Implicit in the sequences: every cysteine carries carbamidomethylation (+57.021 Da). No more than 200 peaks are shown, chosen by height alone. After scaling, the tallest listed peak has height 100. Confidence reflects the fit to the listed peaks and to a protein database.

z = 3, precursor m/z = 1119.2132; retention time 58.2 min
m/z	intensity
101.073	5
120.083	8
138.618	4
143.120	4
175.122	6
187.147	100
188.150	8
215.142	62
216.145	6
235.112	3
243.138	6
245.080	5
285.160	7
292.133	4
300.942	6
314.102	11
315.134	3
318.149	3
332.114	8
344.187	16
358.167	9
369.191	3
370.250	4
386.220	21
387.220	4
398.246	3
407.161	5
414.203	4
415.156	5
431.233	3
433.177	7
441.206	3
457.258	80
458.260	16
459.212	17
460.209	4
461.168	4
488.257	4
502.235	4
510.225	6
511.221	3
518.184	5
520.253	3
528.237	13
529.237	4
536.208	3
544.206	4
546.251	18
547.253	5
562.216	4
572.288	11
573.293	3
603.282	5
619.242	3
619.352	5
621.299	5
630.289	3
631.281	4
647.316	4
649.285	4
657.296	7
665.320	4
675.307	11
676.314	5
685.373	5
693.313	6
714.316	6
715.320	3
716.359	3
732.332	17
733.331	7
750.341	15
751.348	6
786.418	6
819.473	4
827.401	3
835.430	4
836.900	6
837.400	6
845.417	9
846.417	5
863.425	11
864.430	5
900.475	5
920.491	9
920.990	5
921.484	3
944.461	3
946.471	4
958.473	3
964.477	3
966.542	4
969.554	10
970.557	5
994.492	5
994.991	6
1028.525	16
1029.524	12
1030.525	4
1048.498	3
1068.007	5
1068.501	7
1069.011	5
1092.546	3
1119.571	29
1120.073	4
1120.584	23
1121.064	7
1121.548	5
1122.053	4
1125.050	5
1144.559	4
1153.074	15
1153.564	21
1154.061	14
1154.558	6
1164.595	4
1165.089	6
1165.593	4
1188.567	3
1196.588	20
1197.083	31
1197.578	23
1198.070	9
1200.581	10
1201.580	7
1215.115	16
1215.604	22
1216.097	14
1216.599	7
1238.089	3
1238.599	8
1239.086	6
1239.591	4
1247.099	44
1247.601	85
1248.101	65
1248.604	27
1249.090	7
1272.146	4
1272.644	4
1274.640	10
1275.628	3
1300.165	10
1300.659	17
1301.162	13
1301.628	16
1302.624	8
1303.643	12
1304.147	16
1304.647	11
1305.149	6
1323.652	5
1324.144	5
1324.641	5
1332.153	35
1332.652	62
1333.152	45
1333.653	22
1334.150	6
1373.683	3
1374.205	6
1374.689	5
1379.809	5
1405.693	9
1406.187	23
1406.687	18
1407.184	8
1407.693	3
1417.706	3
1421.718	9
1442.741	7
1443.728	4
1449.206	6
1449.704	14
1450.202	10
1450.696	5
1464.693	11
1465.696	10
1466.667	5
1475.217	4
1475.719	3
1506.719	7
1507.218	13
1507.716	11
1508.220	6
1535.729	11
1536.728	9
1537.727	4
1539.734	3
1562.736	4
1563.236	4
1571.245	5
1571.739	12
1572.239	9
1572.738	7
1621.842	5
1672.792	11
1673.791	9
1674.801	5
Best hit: TLEDSFGITSGLM[Oxidation]TTIHAYTGDQNTLDAPNR
Assignment confidence: 99%
Chemical formula: C142H223N39O53S; Mass error: +15.0 ppm; Source protein: Glyceraldehyde-3-phosphate dehydrogenase (gap, A0A1D2K175); Residues: 162-192; Taxon: Brochothrix thermosphacta
Annotated peaks: a2+ at 187.147 | y23++ M+1 at 1247.601 | y4+ at 457.258 | y23++ M+2 at 1248.101 | b2+ at 215.142 | y25++ M+1 at 1332.652 | y25++ M+2 at 1333.152 | y23++ at 1247.099 | y25++ at 1332.153 | y22++ M+1 at 1197.083 | y23++ M+3 at 1248.604 | y22++ M+2 at 1197.578 | y26++ M+1 at 1406.187 | y25++ M+3 at 1333.653 | y3+ at 386.220 | y22++ at 1196.588 | y26++ M+2 at 1406.687 | b5+ at 546.251 | b7-H2O+ at 732.332 | y25-CH4SO++ M+1 at 1300.659 | b4+ at 459.212 | y24++ M+1 at 1304.147 | y4+ M+1 at 458.260 | y9+ at 1028.525 | y12+ at 1301.628 | b3+ at 344.187 | b7+ at 750.341 | y21++ at 1153.074 | y27++ M+1 at 1449.704 | y25-CH4SO++ M+2 at 1301.162 | b5-H2O+ at 528.237 | y28++ M+1 at 1507.218 | y29++ M+1 at 1571.739 | y24++ at 1303.643 | y9+ M+1 at 1029.524 | y15+ at 1672.792 | y13+ at 1464.693 | y28++ M+2 at 1507.716 | b8+ at 863.425 | b13-CH4SO+ at 1304.647 | int. EDS-H2O at 314.102 | b6-H2O+ at 675.307 | y5+ at 572.288 | y14+ at 1535.729 | y27++ M+2 at 1450.202 | y25-CH4SO++ at 1300.165 | y11+ at 1200.581 | y13+ M+1 at 1465.696 | y15+ M+1 at 1673.791 | y29++ M+2 at 1572.239 | y26++ at 1405.693 | int. LED at 358.167 | y22++ M+3 at 1198.070 | b8-H2O+ at 845.417 | y14+ M+1 at 1536.728 | y23-NH3++ at 1238.599 | a2+ M+1 at 188.150 | int. EDS at 332.114 | y12+ M+1 at 1302.624 | y26++ M+3 at 1407.184 | F immonium at 120.083 | y19++ M+1 at 1068.501 | y21-CH4SO++ at 1121.064 | y11+ M+1 at 1201.580 | b7-H2O+ M+1 at 733.331 | y29++ M+3 at 1572.738 | y28++ at 1506.719 | y27++ at 1449.206 | y15++ at 836.900 | b6+ at 693.313 | y1+ at 175.122 | y28++ M+3 at 1508.220 | int. LE at 243.138 | y7+ at 786.418 | y18++ M+1 at 994.991 | y15++ M+1 at 837.400 | b2+ M+1 at 216.145 | b7+ M+1 at 751.348 | y27++ M+3 at 1450.696 | y19++ at 1068.007 | y19++ M+2 at 1069.011 | b6-H2O+ M+1 at 676.314 | b5+ M+1 at 547.253 | int. DSFG at 407.161 | Q immonium at 101.073 | y6+ at 685.373 | y18++ at 994.492 | y25-NH3++ at 1323.652 | y8+ at 900.475 | y25-NH3++ M+1 at 1324.144 | int. ED at 245.080 | y15+ M+2 at 1674.801 | y25-NH3++ M+2 at 1324.641 | b8+ M+1 at 864.430 | b8-H2O+ M+1 at 846.417 | y29++ at 1571.245 | y9+ M+2 at 1030.525 | a6+ at 665.320 | a8+ at 835.430 | y29-NH3++ M+1 at 1563.236 | y3+ M+1 at 387.220 | y14+ M+2 at 1537.727 | y21-NH3++ at 1144.559 | b18++ at 946.471 | y29-NH3++ at 1562.736 | int. SFG at 292.133 | b5-H2O+ M+1 at 529.237 | b4-H2O+ at 441.206 | b9+ at 964.477 | y5+ M+1 at 573.293 | int. SF at 235.112 | y23-H2O++ at 1238.089 | y3-NH3+ at 369.191

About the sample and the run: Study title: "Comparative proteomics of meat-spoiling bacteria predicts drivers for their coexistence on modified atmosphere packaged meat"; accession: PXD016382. Conditions of this sample: material: bacterial cells; medium: meat simulation medium; time: exponential growth phase. The enzyme used for digestion was trypsin. For these measurements the instrument was Q Exactive HF-X and fragmentation was done by HCD.